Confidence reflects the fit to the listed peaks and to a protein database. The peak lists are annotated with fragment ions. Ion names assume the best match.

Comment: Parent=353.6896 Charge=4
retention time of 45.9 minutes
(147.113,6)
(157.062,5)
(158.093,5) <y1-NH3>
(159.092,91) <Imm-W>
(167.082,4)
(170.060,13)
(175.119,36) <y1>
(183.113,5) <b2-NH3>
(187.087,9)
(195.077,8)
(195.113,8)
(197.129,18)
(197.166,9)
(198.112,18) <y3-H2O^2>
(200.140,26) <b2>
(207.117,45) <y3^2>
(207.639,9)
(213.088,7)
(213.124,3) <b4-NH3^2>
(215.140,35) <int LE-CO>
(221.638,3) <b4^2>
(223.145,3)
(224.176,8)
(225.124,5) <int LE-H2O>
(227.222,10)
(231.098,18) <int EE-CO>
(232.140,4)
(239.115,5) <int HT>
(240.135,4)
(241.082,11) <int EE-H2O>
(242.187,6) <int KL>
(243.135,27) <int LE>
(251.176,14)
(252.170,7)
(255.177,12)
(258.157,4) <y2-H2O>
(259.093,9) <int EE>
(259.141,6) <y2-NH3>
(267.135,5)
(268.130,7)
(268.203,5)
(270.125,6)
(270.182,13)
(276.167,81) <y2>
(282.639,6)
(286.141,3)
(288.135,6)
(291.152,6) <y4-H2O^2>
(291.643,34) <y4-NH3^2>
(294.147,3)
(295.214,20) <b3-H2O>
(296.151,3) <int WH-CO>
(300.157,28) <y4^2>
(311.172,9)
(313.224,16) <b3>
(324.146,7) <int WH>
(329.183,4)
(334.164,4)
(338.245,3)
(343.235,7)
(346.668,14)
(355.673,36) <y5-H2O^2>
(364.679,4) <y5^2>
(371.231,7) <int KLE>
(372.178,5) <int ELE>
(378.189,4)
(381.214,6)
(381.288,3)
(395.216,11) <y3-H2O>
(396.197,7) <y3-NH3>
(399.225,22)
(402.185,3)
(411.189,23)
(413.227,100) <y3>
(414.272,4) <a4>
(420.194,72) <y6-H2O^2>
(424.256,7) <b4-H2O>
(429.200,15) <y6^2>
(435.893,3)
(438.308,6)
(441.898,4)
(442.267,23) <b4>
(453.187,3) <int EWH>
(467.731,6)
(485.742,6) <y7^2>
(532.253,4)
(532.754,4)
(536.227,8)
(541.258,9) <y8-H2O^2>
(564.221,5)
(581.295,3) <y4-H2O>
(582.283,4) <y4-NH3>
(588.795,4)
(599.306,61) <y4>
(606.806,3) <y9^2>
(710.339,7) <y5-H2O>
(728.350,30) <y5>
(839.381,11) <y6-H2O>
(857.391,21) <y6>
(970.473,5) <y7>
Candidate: AKLELEEWHTR, 99%
Chemical formula: C63H98N18O19
Theoretical neutral mass: 1410.7256 Da
Error: +2.6 ppm
Intensity explained: 74%
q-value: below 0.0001
Protein match: Clathrin light chain (clta, Q6P937)
Species: Danio rerio

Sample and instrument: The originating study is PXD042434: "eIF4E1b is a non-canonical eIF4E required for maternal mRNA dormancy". The sample analysed here came from Danio rerio. Anti-GFP agarose immunoprecipitation from oocyte or embryo lysates, on-bead tryptic digestion; nanoLC (PepMap C18, 120 min gradient) on Orbitrap Exploris 480 or Orbitrap Eclipse with FAIMS, data-dependent acquisition. Proteins were digested with trypsin. Tandem mass spectra were obtained by HCD.